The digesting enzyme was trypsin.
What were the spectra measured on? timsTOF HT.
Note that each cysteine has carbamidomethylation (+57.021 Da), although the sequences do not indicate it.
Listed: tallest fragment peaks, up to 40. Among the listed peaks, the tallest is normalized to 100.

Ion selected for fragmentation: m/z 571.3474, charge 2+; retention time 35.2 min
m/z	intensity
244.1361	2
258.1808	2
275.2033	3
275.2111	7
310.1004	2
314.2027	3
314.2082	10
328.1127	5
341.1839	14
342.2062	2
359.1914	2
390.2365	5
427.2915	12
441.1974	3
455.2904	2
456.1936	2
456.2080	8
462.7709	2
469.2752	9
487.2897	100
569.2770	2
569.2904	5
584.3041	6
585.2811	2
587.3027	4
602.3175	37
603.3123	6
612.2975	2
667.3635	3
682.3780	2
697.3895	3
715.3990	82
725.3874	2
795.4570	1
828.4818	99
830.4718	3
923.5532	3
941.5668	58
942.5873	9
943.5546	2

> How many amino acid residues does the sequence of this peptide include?
10 amino acid residues.

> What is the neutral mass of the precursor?
The expression (m/z − 1.00728) × 2 evaluates to 1140.680 Da.

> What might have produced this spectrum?
SLLIIDPDKK
Probability correct: 99%
Runners-up: none close

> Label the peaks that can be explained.
y2+ (275.2111) | y3+ (390.2365) | y4+ (487.2897) | y5+ (602.3175) | y6+ (715.3990) | y7+ (828.4818) | y8+ (941.5668) | b3+ (314.2082) | b4+ (427.2915) | y2-NH3+ (258.1808) | y4-H2O+ (469.2752) | y5-H2O+ (584.3041) | y5-NH3+ (585.2811) | y6-H2O+ (697.3895) | y8-H2O+ (923.5532) | y8-NH3++ (462.7709) | internal DPD (328.1127) | internal PDK (341.1839) | internal IDPD (441.1974) | internal LIID (455.2904) | internal DPDK (456.2080)

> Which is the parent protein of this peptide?
Peroxiredoxin (D1631_16405, A0A3M7TL61), residues 123 to 132; number of other genes with the same peptide: 1.

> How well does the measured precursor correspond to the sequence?
From the calculated m/z, 571.3450, an error of +4.2 ppm follows.

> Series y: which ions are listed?
y2, y3, y4, y5, y6, y7 and y8.